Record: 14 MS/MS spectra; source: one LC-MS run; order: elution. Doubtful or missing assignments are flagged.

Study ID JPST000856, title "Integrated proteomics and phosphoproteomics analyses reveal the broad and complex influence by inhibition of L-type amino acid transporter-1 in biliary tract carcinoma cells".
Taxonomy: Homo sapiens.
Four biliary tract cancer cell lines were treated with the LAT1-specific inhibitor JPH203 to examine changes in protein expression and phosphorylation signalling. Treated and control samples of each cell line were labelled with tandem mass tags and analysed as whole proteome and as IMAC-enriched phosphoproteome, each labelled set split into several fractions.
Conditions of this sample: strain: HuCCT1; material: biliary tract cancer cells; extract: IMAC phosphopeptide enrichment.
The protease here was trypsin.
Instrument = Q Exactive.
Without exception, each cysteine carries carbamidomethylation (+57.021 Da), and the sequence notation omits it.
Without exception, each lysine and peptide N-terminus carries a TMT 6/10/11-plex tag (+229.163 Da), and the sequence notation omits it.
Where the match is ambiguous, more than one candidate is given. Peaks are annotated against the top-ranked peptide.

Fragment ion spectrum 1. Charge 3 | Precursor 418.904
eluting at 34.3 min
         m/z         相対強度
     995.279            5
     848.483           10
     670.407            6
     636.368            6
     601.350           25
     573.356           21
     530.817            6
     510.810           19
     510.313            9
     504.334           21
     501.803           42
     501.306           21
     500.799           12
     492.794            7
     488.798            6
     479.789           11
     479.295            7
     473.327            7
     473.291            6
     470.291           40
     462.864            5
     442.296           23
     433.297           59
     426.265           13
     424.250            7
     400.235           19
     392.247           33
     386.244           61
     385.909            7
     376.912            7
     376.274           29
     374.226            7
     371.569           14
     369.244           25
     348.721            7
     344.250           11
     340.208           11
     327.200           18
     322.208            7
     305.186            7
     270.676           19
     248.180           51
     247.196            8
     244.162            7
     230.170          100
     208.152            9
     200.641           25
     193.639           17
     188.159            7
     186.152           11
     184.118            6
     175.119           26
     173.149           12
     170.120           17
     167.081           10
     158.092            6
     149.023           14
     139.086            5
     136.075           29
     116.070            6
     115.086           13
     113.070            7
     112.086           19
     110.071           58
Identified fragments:
376.274 → y1
433.297 → y2
504.334 → y3
193.639 → b1²⁺
244.162 → b2²⁺
573.356 → y4-H3PO4
670.407 → y5-H3PO4
470.291 → b2-NH3
327.200 → b4-H3PO4²⁺
386.244 → precursor-H3PO4³⁺
112.086 → imm. R-NH3
230.170 → whole tag
Best candidate: RTPS[Phospho]AGK
Confidence in the match: 0.98
Chemical formula: C45[13C]8H94N13[15N]2O17P | Bond coverage: 5 of 6 | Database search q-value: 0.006

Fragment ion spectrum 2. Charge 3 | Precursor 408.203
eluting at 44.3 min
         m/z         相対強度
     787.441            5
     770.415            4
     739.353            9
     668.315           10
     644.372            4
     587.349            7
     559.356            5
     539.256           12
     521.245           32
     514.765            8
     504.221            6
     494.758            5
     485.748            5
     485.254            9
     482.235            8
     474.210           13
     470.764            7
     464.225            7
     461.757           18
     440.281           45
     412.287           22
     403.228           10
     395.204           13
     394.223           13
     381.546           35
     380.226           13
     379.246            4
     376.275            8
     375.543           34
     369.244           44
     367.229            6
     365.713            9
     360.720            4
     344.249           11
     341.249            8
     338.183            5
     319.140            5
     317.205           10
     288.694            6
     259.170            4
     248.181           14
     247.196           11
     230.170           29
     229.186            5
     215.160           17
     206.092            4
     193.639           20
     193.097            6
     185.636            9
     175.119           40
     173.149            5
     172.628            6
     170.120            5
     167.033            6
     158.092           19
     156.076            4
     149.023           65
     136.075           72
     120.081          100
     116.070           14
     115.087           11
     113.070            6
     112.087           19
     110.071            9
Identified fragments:
175.119 → y1
338.183 → y2
395.204 → y3
193.639 → b1²⁺
158.092 → y1-NH3
464.225 → y4-H3PO4
521.245 → y5-H3PO4
668.315 → y6-H3PO4
739.353 → y7-H3PO4
440.281 → b2-NH3
587.349 → b3-NH3
644.372 → b4-NH3
365.713 → b5-H3PO4²⁺
787.441 → b6-H3PO4
394.223 → b6-H3PO4²⁺
375.543 → precursor-H3PO4³⁺
112.087 → imm. R-NH3
120.081 → imm. F
136.075 → imm. Y
230.170 → whole tag
Best candidate: RAFGS[Phospho]GYR
Confidence in the match: 0.98
Chemical formula: C48[13C]4H81N15[15N]O16P | Bond coverage: 4 of 7

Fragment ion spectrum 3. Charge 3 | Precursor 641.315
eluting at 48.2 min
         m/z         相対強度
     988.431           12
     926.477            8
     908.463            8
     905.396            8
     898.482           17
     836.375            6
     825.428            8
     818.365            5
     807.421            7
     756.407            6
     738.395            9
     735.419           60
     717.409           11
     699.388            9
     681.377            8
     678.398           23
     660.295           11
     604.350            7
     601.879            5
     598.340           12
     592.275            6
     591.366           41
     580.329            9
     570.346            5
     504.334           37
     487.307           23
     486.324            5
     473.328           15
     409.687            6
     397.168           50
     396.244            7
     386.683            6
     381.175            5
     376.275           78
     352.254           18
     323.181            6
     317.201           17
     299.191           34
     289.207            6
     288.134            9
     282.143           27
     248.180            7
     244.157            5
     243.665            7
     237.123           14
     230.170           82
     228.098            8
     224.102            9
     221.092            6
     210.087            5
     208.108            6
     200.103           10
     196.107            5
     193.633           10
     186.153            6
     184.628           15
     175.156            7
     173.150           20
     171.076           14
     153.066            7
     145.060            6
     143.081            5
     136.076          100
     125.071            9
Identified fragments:
376.275 → y1
504.334 → y2
591.366 → y3
678.398 → y4
735.419 → y5
898.482 → y6
397.168 → b1
836.375 → b6
486.324 → y2-H2O
487.307 → y2-NH3
244.157 → y2-NH3²⁺
717.409 → y5-H2O
396.244 → b2-H3PO4
580.329 → b4-H3PO4
660.295 → b4-H2O
681.377 → b5-H3PO4
738.395 → b6-H3PO4
818.365 → b6-H2O
825.428 → b7-H3PO4
905.396 → b7-H2O
926.477 → b8-H3PO4
145.060 → internal-GS
221.092 → internal-YG
282.143 → internal-PPS
136.076 → imm. Y
230.170 → whole tag
Best candidate: S[Phospho]PPSTGSTYGSSQK
Confidence in the match: 0.55
Alternative assignments: SPPSTGS[Phospho]TYGSSQK, probability 0.25; SPPST[Phospho]GSTYGSSQK, probability 0.10; SPPS[Phospho]TGSTYGSSQK, probability 0.05
These differ only in where the modification sits.

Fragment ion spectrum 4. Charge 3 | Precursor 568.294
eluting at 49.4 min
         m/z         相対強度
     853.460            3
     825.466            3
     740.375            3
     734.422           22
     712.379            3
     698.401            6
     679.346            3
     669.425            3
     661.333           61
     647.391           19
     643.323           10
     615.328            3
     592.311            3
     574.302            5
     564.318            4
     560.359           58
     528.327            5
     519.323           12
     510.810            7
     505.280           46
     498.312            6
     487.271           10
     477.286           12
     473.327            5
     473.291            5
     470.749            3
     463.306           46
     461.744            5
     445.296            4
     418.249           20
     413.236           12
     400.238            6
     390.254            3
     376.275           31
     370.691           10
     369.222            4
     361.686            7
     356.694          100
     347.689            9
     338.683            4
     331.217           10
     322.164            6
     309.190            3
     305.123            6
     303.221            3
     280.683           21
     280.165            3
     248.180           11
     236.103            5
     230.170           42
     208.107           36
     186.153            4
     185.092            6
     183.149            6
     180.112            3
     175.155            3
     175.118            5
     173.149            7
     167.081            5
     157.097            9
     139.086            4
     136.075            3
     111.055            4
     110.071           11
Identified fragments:
376.275 → y1
463.306 → y2
560.359 → y3
280.683 → y3²⁺
647.391 → y4
734.422 → y5
331.217 → b1
418.249 → b2
505.280 → b3
592.311 → b4
445.296 → y2-H2O
400.238 → b2-H2O
487.271 → b3-H2O
574.302 → b4-H2O
661.333 → b5-H3PO4
303.221 → a1
390.254 → a2
477.286 → a3
564.318 → a4
157.097 → internal-SP-CO
167.081 → internal-SP-H2O
185.092 → internal-SP
230.170 → whole tag
Best candidate: TSSSS[Phospho]PLSSPSK
Confidence in the match: 0.98
Chemical formula: C63[13C]8H122N15[15N]2O28P | Bond coverage: 9 of 11 | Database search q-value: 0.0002

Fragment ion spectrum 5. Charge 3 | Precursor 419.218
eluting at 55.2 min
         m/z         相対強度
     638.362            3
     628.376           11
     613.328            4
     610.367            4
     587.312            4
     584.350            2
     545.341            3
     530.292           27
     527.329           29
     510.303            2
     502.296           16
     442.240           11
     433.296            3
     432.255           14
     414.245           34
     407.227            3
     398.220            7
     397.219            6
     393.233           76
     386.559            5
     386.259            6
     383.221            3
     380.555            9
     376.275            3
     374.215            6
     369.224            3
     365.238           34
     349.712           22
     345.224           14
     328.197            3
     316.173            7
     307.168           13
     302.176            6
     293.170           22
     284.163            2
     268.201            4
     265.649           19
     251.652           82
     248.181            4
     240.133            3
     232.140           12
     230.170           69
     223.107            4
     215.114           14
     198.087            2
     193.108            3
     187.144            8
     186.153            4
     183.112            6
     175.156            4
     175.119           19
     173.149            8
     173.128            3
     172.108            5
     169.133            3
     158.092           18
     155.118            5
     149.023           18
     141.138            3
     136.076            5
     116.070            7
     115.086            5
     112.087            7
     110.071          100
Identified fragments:
175.119 → y1
232.140 → y2
345.224 → y3
432.255 → y4
545.341 → y5
393.233 → b1
530.292 → b2
265.649 → b2²⁺
158.092 → y1-NH3
215.114 → y2-NH3
328.197 → y3-NH3
414.245 → y4-H2O
527.329 → y5-H2O
628.376 → y6-H3PO4
383.221 → y7-H3PO4²⁺
613.328 → b3-H3PO4
307.168 → b3-H3PO4²⁺
407.227 → b5-H3PO4²⁺
365.238 → a1
502.296 → a2
386.559 → precursor-H3PO4³⁺
110.071 → imm. H
112.087 → imm. R-NH3
136.076 → imm. Y
230.170 → whole tag
Best candidate: YHT[Phospho]LSLGR
Confidence in the match: 0.60
Alternative assignments: YHTLS[Phospho]LGR, probability 0.40
These differ only in where the modification sits.

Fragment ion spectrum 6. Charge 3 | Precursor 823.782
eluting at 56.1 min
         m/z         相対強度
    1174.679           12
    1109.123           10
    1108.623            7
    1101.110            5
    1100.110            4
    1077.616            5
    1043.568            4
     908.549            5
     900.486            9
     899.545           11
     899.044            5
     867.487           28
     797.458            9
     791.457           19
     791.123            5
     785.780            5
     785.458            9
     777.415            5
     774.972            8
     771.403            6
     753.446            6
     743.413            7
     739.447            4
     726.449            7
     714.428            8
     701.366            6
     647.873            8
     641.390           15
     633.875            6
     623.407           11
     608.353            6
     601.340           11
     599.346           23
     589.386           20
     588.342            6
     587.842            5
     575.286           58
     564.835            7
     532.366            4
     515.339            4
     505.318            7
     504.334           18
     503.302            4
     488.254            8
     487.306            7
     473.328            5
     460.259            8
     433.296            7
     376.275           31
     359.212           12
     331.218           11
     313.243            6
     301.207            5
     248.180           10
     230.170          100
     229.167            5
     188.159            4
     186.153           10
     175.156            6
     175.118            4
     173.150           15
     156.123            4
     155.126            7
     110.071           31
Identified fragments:
376.275 → y1
504.334 → y2
641.390 → y3
867.487 → y5
1077.616 → y7
1174.679 → y8
587.842 → y8²⁺
359.212 → b1
460.259 → b2
575.286 → b3
771.403 → b5
564.835 → b6²⁺
487.306 → y2-NH3
899.044 → y12-H3PO4²⁺
599.346 → b7-H3PO4²⁺
647.873 → b8-H3PO4²⁺
331.218 → a1
743.413 → a5
791.123 → precursor-H3PO4³⁺
110.071 → imm. H
230.170 → whole tag
588.342 → y8²⁺ 13C
899.545 → y12-H3PO4²⁺ 13C
Best candidate: ETDPVKS[Phospho]PPLPEHQK
Confidence in the match: 0.99
Chemical formula: C99[13C]12H181N23[15N]3O34P | Bond coverage: 11 of 14 | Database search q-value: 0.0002

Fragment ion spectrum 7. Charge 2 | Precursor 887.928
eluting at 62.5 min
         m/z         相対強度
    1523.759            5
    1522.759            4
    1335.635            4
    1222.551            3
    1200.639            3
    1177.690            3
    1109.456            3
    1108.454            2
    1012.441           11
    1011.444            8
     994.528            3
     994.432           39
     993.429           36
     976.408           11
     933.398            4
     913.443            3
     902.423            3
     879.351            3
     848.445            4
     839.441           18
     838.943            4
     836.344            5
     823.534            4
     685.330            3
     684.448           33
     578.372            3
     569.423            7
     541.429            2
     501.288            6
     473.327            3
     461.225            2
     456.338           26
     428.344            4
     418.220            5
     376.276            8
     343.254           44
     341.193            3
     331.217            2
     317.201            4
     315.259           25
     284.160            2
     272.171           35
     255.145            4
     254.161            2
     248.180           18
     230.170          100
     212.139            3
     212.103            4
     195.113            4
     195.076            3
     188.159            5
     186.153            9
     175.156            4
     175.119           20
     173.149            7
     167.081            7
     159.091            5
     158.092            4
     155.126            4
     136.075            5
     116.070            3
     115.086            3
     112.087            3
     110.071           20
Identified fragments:
175.119 → y1
272.171 → y2
343.254 → b1
456.338 → b2
569.423 → b3
684.448 → b4
158.092 → y1-NH3
254.161 → y2-H2O
255.145 → y2-NH3
341.193 → y3-H3PO4
993.429 → y9-H3PO4
1108.454 → y10-H3PO4
315.259 → a1
428.344 → a2
541.429 → a3
838.943 → precursor-H3PO4²⁺
212.103 → internal-PN
110.071 → imm. H
112.087 → imm. R-NH3
230.170 → whole tag
994.432 → y9-H3PO4 13C
Best candidate: LLIDPNCSGHS[Phospho]PR
Confidence in the match: 0.90
Alternative assignments: LLIDPNCS[Phospho]GHSPR, probability 0.05
These differ only in where the modification sits.
Chemical formula: C69[13C]4H121N21[15N]O25PS | Bond coverage: 6 of 12

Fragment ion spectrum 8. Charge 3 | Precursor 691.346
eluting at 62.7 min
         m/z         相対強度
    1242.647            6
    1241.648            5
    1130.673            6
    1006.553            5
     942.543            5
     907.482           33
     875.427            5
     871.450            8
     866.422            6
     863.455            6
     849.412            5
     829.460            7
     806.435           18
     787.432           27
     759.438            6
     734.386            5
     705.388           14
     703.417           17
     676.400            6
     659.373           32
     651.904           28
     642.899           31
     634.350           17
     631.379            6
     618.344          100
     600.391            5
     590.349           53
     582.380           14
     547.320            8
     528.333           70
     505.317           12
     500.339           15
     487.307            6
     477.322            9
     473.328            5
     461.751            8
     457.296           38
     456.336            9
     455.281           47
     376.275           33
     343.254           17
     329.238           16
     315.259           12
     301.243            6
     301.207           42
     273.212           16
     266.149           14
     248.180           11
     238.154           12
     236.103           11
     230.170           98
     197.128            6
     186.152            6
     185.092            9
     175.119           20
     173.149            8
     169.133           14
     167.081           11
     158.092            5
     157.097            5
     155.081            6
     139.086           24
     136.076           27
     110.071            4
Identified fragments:
175.119 → y1
547.320 → y5
634.350 → y6
705.388 → y7
806.435 → y8
907.482 → y9
1006.553 → y10
301.207 → b1
455.281 → b3
618.344 → b4
158.092 → y1-NH3
871.450 → b7-H3PO4
273.212 → a1
590.349 → a4
136.076 → imm. Y
230.170 → whole tag
Best candidate: APGYPSS[Phospho]PVTTASGTTLR
Confidence in the match: 0.75
Alternative assignments: APGYPS[Phospho]SPVTTASGTTLR, probability 0.20
These differ only in where the modification sits.

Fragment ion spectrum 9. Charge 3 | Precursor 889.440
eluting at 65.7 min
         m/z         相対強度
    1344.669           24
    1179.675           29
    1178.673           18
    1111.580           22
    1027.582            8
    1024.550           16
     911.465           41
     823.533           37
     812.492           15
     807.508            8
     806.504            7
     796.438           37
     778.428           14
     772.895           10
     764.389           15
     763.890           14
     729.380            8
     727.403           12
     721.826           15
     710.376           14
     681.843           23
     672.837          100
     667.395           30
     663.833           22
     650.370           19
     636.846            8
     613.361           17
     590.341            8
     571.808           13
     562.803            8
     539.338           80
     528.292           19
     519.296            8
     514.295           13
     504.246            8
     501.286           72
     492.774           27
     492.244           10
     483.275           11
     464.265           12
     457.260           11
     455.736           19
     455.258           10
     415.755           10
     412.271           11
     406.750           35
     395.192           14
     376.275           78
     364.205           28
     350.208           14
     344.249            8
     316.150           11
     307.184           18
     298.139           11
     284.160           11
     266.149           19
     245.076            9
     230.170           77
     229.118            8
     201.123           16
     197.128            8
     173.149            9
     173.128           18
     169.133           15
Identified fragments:
376.275 → y1
539.338 → y2
667.395 → y3
796.438 → y4
911.465 → y5
1024.550 → y6
1111.580 → y7
721.826 → b12²⁺
650.370 → y3-NH3
778.428 → y4-H2O
613.361 → b4-H3PO4
307.184 → b4-H3PO4²⁺
727.403 → b5-H3PO4
364.205 → b5-H3PO4²⁺
464.265 → b7-H3PO4²⁺
504.246 → b7-H2O²⁺
492.774 → b8-H3PO4²⁺
528.292 → b9-H3PO4²⁺
571.808 → b10-H3PO4²⁺
1344.669 → b12-H3PO4
672.837 → b12-H3PO4²⁺
729.380 → b13-H3PO4²⁺
772.895 → b14-H3PO4²⁺
173.128 → internal-IS-CO
201.123 → internal-IS
229.118 → internal-DI
245.076 → internal-DE
298.139 → internal-SDI-H2O
316.150 → internal-SDI
230.170 → whole tag
Best candidate: RTGS[Phospho]NISGASSDISLDEQYK
Confidence in the match: 0.80
Alternative assignments: RT[Phospho]GSNISGASSDISLDEQYK, probability 0.20
These differ only in where the modification sits.

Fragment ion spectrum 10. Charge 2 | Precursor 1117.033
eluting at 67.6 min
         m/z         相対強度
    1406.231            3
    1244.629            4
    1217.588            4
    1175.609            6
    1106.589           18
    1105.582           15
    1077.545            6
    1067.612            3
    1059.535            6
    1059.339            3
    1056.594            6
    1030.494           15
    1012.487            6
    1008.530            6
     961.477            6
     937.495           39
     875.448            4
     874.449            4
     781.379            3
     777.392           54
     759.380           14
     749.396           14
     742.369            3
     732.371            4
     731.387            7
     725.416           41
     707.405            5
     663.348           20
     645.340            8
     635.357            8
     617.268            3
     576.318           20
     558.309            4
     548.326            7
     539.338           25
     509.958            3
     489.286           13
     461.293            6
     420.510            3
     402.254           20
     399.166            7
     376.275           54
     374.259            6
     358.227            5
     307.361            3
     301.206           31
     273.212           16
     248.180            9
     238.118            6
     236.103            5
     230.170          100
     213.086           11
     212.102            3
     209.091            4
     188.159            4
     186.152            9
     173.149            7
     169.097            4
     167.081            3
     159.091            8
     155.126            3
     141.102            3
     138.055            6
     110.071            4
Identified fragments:
376.275 → y1
539.338 → y2
725.416 → y3
937.495 → y5
1008.530 → y6
1105.582 → y7
301.206 → b1
402.254 → b2
489.286 → b3
576.318 → b4
663.348 → b5
777.392 → b6
874.449 → b7
961.477 → b8
707.405 → y3-H2O
558.309 → b4-H2O
645.340 → b5-H2O
759.380 → b6-H2O
1030.494 → b9-H3PO4
273.212 → a1
374.259 → a2
461.293 → a3
548.326 → a4
635.357 → a5
749.396 → a6
141.102 → internal-PA-CO
169.097 → internal-PA
212.102 → internal-NP
213.086 → internal-PD
399.166 → internal-PDW
159.091 → imm. W
230.170 → whole tag
875.448 → b7 13C
1106.589 → y7 13C
Best candidate: ATSSSNPSS[Phospho]PAPDWYK
Confidence in the match: 0.98
Chemical formula: C90[13C]8H148N21[15N]2O34P | Bond coverage: 14 of 15 | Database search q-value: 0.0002

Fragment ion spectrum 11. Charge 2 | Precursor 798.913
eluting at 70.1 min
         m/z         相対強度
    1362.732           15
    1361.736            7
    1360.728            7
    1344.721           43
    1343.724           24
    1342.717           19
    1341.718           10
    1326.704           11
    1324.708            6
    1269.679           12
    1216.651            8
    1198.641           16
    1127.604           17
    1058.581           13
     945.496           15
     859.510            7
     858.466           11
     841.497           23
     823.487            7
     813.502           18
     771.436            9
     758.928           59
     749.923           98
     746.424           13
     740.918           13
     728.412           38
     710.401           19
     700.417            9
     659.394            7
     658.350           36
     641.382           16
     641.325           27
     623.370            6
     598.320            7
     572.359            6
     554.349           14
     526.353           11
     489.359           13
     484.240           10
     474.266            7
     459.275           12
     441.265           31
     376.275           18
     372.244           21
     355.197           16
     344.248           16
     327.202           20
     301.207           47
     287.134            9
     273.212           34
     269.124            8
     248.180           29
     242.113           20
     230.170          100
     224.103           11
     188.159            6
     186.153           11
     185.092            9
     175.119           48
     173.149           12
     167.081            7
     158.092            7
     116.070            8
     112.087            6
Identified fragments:
175.119 → y1
474.266 → y4
658.350 → y6
771.436 → y7
858.466 → y8
945.496 → y9
1058.581 → y10
301.207 → b1
372.244 → b2
158.092 → y1-NH3
287.134 → y2-NH3
641.325 → y6-NH3
1127.604 → y11-H3PO4
1198.641 → y12-H3PO4
441.265 → b3-H3PO4
554.349 → b4-H3PO4
641.382 → b5-H3PO4
728.412 → b6-H3PO4
841.497 → b7-H3PO4
273.212 → a1
344.248 → a2
749.923 → precursor-H3PO4²⁺
167.081 → internal-PS-H2O
185.092 → internal-PS
224.103 → internal-PSG-H2O
242.113 → internal-PSG
355.197 → internal-IPSG
484.240 → internal-PSGIE
112.087 → imm. R-NH3
230.170 → whole tag
Best candidate: AAS[Phospho]LSSIPSGIER
Confidence in the match: 0.70
Alternative assignments: AASLS[Phospho]SIPSGIER, probability 0.20; AASLSS[Phospho]IPSGIER, probability 0.10
These differ only in where the modification sits.

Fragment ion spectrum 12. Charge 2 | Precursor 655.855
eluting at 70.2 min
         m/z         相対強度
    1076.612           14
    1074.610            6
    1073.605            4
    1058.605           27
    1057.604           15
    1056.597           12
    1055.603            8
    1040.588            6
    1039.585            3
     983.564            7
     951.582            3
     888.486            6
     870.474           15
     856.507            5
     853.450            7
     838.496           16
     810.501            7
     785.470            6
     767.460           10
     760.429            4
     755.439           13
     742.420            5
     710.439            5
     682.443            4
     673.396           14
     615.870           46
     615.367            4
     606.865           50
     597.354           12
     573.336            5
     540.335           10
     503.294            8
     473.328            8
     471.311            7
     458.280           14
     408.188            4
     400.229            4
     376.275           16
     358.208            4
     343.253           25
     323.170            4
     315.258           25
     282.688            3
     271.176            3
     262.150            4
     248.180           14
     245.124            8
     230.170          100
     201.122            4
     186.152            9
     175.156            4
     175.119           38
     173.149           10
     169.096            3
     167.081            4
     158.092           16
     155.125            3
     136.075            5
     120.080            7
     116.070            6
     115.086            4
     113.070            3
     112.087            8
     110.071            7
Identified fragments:
175.119 → y1
262.150 → y2
503.294 → y5
673.396 → y7
343.253 → b1
471.311 → b2
158.092 → y1-NH3
245.124 → y2-NH3
358.208 → y3-NH3
742.420 → y8-H3PO4
870.474 → y9-H3PO4
540.335 → b3-H3PO4
597.354 → b4-H3PO4
710.439 → b5-H3PO4
767.460 → b6-H3PO4
838.496 → b7-H3PO4
951.582 → b8-H3PO4
315.258 → a1
606.865 → precursor-H3PO4²⁺
112.087 → imm. R-NH3
230.170 → whole tag
Best candidate: IQS[Phospho]GLGALSR
Confidence in the match: 0.99
Chemical formula: C50[13C]4H97N15[15N]O19P | Bond coverage: 6 of 9

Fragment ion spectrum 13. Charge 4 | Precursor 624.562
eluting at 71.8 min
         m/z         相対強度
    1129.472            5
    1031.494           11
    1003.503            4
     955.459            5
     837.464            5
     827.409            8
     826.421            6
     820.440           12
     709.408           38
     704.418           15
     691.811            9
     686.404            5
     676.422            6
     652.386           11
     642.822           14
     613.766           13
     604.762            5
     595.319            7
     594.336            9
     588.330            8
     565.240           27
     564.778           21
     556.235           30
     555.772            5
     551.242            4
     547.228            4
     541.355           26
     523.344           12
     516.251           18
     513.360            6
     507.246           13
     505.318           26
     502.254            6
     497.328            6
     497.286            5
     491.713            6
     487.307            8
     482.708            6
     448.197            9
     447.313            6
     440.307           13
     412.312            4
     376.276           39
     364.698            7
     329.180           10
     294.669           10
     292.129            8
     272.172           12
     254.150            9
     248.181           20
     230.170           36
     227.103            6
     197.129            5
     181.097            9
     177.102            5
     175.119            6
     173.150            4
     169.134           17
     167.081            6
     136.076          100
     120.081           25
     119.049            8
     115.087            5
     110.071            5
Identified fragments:
376.276 → y1
505.318 → y2
652.386 → y3
709.408 → y4
837.464 → y5
588.330 → b3
294.669 → b3²⁺
1129.472 → b8
565.240 → b8²⁺
613.766 → b9²⁺
691.811 → b11²⁺
487.307 → y2-H2O
820.440 → y5-NH3
329.180 → b4-H3PO4²⁺
364.698 → b5-H3PO4²⁺
448.197 → b6-H2O²⁺
491.713 → b7-H2O²⁺
1031.494 → b8-H3PO4
516.251 → b8-H3PO4²⁺
556.235 → b8-H2O²⁺
564.778 → b9-H3PO4²⁺
604.762 → b9-H2O²⁺
642.822 → b11-H3PO4²⁺
169.134 → internal-PV-CO
197.129 → internal-PV
227.103 → internal-EP
254.150 → internal-PVG
292.129 → internal-YQ
120.081 → imm. F
136.076 → imm. Y
230.170 → whole tag
Best candidate: RSDS[Phospho]ASSEPVGIYQGFEK
Confidence in the match: 0.95
Chemical formula: C100[13C]8H170N25[15N]2O38P | Bond coverage: 9 of 17 | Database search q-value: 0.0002

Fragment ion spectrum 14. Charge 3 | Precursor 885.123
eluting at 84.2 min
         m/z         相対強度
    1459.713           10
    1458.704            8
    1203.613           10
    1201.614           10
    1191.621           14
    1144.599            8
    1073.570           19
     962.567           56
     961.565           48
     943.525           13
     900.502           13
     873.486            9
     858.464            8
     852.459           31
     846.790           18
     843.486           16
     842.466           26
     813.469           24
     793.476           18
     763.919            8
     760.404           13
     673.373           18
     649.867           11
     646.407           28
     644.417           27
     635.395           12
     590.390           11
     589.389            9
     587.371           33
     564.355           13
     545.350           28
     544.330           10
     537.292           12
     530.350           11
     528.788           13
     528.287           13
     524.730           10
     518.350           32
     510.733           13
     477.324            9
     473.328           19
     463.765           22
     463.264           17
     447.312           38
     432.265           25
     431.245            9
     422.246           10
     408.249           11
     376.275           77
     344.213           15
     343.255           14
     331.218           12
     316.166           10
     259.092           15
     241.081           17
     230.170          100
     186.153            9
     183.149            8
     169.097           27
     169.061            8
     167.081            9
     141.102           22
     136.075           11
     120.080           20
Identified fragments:
376.275 → y1
530.350 → y3
587.371 → y4
813.469 → y6
900.502 → y7
649.867 → y10²⁺
763.919 → y12²⁺
344.213 → b1
431.245 → b2
544.330 → b3
673.373 → b4
760.404 → b5
873.486 → b6
852.459 → precursor-H3PO4³⁺
230.170 → whole tag
Best candidate: NSLESISS[Phospho]IDRELSPEGPGK
Confidence in the match: 0.50
Alternative assignments: NSLESIS[Phospho]SIDRELSPEGPGK, probability 0.45
These differ only in where the modification sits.